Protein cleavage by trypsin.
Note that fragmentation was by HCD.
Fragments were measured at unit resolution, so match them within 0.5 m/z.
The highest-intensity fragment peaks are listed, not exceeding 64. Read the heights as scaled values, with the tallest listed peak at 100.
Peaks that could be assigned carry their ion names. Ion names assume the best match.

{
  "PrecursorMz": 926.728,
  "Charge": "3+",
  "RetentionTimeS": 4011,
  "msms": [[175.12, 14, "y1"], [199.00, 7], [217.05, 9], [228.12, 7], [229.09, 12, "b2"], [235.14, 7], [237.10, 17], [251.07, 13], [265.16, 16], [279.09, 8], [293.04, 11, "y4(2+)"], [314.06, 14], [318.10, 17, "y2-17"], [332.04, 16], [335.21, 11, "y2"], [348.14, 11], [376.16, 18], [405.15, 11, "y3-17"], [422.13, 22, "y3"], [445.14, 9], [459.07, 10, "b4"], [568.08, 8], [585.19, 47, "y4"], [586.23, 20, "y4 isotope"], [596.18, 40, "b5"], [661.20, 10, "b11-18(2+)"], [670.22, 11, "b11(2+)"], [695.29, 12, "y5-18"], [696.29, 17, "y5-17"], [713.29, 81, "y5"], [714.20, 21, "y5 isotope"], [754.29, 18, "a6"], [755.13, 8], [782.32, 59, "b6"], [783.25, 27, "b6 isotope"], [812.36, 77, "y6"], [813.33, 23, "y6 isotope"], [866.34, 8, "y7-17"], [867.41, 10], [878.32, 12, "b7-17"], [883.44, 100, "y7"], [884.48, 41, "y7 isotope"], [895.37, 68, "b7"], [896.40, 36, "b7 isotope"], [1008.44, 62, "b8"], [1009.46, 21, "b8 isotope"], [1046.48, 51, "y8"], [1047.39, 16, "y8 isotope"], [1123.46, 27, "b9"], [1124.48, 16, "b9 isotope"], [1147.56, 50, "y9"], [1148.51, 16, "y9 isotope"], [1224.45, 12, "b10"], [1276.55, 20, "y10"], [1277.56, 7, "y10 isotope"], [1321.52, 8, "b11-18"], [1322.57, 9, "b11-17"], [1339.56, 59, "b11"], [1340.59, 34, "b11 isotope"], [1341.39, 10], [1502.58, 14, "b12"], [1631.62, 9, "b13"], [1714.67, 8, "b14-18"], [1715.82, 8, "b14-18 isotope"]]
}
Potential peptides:
* [+57.0215]-GNDDHWIIDTDYETYAVQYSC[+57.0215]R (prob. 35%)
* GNDDH[+57.0215]WIIDTDYETYAVQYSC[+57.0215]R (prob. 10%)
* GND[+57.0215]DHWIIDTDYETYAVQYSC[+57.0215]R (prob. 10%)
* GNDD[+57.0215]HWIIDTDYETYAVQYSC[+57.0215]R (prob. 10%)
Observed mass: 2777.162 Da